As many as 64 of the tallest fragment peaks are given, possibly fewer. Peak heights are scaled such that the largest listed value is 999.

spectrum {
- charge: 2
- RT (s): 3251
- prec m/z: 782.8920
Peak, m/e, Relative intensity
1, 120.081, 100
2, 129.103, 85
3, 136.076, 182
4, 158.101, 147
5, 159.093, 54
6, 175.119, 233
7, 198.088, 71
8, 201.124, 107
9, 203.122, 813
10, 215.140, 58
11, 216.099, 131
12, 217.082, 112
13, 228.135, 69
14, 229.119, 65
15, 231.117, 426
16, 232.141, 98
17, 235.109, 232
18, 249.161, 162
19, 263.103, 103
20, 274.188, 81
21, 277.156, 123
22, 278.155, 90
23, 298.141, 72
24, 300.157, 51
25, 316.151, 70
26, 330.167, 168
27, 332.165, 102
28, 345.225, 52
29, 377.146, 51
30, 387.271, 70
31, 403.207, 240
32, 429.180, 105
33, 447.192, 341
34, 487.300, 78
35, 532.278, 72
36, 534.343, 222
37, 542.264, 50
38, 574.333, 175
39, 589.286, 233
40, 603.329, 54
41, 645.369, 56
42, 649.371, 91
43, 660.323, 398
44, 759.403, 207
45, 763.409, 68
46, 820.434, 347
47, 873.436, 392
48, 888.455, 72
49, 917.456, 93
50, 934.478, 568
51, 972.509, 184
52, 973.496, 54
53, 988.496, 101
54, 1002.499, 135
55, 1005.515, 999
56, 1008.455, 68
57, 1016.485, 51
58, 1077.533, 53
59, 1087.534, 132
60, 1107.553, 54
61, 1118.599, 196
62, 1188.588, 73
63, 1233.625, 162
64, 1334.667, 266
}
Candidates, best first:
1. MVTDIANGNDFLVR | high, 99%
Formula: C67H109N19O22S | Monoisotopic mass: 1563.7715 Da | Bond coverage: 12 of 13 | Stretches of unproven order: M1-V2
Ions assigned:
imm F: 120.081
y1: 175.119
internal-VT: 201.124
a2: 203.122
internal-TD: 217.082
internal-DI: 229.119
b2: 231.117
internal-DF-CO: 235.109
internal-DF: 263.103
y2: 274.188
internal-VTD-H2O: 298.141
internal-DIA: 300.157
internal-VTD: 316.151
internal-TDI: 330.167
b3: 332.165
internal-NDF: 377.146
y3: 387.271
b4-H2O: 429.180
b4: 447.192
y4: 534.343
b5-H2O: 542.264
y5: 649.371
y6: 763.409
y7: 820.434
y8-NH3: 917.456
y8: 934.478
y9-NH3: 988.496
y9: 1005.515
y10: 1118.599
y11: 1233.625
y12: 1334.667

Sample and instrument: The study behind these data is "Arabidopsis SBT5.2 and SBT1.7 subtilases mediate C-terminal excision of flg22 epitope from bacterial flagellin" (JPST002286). Sample details: organism: Arabidopsis thaliana; strain: Columbia; material: submerged culture medium; genotype: wild type; medium: B5 liquid medium with 1% sucrose; extract: Lys-C/trypsin digest. Proteins were cut into peptides with trypsin. Acquisition details: instrument Q Exactive, fragmentation HCD.